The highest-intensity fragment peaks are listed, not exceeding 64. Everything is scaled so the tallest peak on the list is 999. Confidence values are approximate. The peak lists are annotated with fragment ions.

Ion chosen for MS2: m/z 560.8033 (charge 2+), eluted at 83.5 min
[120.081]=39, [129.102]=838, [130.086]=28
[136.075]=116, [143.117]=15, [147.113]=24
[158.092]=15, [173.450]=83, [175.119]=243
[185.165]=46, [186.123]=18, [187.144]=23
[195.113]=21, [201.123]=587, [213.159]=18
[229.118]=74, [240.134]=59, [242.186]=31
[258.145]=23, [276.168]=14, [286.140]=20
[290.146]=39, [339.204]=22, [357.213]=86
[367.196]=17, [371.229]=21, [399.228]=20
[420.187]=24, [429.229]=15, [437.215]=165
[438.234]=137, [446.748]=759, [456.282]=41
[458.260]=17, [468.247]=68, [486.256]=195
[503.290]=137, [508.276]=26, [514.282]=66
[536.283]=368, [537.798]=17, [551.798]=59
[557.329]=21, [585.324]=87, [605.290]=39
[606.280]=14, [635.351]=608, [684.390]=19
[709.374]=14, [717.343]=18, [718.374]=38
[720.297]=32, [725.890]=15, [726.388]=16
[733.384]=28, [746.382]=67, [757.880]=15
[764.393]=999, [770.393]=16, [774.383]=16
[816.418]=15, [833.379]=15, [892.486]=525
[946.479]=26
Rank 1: unassigned

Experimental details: Conditions of this sample: material: cell lysate; treatment: vehicle (DMSO); time: 4 h. Peptides were produced with trypsin as the protease. The experiment used Orbitrap Fusion as its mass spectrometer.